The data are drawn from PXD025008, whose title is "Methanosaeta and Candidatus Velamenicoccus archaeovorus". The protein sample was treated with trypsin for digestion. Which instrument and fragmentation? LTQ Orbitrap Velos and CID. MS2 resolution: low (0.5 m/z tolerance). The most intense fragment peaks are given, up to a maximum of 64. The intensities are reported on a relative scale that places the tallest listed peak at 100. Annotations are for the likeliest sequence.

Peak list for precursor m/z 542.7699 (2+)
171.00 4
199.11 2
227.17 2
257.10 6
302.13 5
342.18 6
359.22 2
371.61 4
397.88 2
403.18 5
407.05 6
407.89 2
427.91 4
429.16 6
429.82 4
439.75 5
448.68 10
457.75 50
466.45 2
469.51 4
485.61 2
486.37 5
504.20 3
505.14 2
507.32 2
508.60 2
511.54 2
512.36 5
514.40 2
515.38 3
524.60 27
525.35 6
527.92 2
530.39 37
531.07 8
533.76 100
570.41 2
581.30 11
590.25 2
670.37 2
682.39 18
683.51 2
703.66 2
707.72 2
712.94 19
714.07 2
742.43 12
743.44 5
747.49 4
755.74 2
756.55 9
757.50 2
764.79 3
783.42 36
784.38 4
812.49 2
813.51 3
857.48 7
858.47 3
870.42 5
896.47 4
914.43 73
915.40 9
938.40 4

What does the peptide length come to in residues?
A total of 10 residues.

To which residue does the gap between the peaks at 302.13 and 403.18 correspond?
The gap equals 101.05 and corresponds to threonine (T), which has a residue mass of 101.05.

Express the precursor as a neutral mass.
1083.525 Da, from (m/z − 1.00728) × 2.

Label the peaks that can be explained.
b3 302.13, b4 403.18, y8-18^2 448.68, y8^2 457.75, b5 504.20, y9^2 507.32, precursor-18^2 533.76, y5 581.30, y6 682.39, y6 M+1 683.51, y7 783.42, y7 M+1 784.38, y8-18 896.47, y8 914.43, y8 M+1 915.40, b9 938.40

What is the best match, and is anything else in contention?
AVMTTDTFAK (0.99)

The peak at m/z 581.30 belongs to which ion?
Identity of m/z 581.30: y5 - the last 5 residues (DTFAK), charge 1+.